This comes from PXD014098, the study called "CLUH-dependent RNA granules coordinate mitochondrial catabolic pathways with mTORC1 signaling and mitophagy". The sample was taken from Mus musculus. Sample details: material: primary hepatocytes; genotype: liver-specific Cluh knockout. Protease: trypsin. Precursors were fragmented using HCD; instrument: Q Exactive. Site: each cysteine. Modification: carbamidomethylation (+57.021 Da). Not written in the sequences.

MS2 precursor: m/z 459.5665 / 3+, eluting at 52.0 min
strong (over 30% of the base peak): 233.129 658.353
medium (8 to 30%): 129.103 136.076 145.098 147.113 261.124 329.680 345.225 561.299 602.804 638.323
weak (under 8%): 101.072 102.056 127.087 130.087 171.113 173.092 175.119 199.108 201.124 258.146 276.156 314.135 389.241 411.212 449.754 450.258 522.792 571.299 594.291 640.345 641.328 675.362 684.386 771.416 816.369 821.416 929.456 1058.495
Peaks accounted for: y_1 at 147.113, y_2 at 276.156, y_3 at 389.241, y_8 2+ at 522.792, y_9 2+ at 602.804, y_10 2+ at 638.323, b_2 at 173.092, y_1-H2O at 129.103, y_1-NH3 at 130.087, y_2-H2O at 258.146, y_9-NH3 2+ at 594.291, a_2 at 145.098, immonium Q at 101.072, immonium E at 102.056
Suggested sequence: TACRIQEELEK (prob. 0.99)
Calculated mass: 1375.6766 Da
Mass error: +0.8 ppm
Share of listed intensity explained: 28%
Cleavages seen: 6 of 10
Protein match: Ribosome-binding protein 1 (Rrbp1, Q99PL5)
Location: 1516-1526
Protein's organism: Mus musculus